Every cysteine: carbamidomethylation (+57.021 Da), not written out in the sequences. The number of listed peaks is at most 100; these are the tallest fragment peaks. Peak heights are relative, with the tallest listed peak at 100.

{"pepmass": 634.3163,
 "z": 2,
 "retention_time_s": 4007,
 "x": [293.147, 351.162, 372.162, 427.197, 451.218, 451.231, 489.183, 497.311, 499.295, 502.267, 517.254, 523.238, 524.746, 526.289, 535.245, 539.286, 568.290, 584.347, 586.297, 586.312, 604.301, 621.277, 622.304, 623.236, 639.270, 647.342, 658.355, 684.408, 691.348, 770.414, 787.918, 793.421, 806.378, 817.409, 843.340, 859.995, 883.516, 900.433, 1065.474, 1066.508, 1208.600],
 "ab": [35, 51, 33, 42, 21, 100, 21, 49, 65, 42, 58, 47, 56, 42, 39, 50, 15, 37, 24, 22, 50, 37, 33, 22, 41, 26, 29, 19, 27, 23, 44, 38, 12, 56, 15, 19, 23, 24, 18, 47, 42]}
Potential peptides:
- QYIESPVTM(ox)LA	probable, 90%
Modifications: oxidation on M9; Molecular formula: C56H90N12O19S; Calculated mass: 1266.6166 Da; Error: +1.1 ppm; Observed mass: 1266.618 Da
Peak annotations:
b7 817.409
b5 621.277
y6 647.342
b8-H2O 900.433
y4 451.218
b9 1065.474

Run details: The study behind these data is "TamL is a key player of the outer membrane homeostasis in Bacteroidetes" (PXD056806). The sample was obtained from Flavobacterium johnsoniae. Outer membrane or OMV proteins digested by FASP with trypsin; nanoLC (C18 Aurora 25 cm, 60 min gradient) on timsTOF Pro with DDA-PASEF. Sample conditions: medium: CYE medium. enzyme=trypsin. Mass spectrometer: timsTOF Pro.